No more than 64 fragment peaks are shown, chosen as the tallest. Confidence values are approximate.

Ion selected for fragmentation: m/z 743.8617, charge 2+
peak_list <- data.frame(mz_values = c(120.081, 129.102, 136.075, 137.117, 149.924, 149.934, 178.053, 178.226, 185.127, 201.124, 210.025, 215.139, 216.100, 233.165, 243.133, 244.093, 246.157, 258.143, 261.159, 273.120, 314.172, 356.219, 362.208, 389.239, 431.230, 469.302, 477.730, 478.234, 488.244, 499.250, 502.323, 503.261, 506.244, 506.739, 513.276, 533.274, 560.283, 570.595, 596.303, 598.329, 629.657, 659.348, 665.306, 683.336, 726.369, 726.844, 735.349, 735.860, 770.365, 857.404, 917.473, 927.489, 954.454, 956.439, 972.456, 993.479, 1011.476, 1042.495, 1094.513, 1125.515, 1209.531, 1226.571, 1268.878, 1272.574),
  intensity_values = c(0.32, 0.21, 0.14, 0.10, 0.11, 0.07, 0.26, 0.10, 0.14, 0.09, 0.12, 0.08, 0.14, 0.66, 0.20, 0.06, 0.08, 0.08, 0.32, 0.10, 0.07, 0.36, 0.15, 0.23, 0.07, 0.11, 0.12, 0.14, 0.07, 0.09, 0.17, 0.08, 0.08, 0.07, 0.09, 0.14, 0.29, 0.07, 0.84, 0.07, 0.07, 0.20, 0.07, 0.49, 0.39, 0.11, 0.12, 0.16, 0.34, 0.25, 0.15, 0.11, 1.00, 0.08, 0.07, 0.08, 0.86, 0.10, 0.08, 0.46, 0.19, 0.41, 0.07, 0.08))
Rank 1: FLTNGPSSSPGQER[Label:13C(6)15N(4)]
Match confidence: almost certain, 99%
Modifications: a heavy SILAC label on R14; Chemical formula: C56[13C]6H97N15[15N]4O23; Share of listed intensity explained: 59%; Backbone bonds with an ion: 11 of 13; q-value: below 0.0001; Species: Homo sapiens; Order not shown by the fragments: F1-L2, G11-Q12
Identified fragments:
imm F: 120.08
y1: 185.13
int. LT: 215.14
int. TN: 216.10
a2: 233.17
b2: 261.16
int. TNG: 273.12
y2: 314.17
b3: 362.21
y9++: 477.73
y9++ iso1: 478.23
y4: 499.25
y10++: 506.24
b5: 533.27
y5: 596.30
y6: 683.34
precursor-NH3++: 735.35
y7: 770.37
y8: 857.40
y9: 954.45
y10: 1011.48
y11: 1125.52
y12-NH3: 1209.53
y12: 1226.57

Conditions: The sample was taken from Homo sapiens. The sample: strain: PC-3; material: cells; extract: streptavidin pull-down of APEX-biotinylated proteins; silac mix: light empty-vector APEX control and heavy APEX-G3BP1. Protein digestion was performed with trypsin. Precursors were fragmented using HCD; instrument: Orbitrap Fusion Lumos.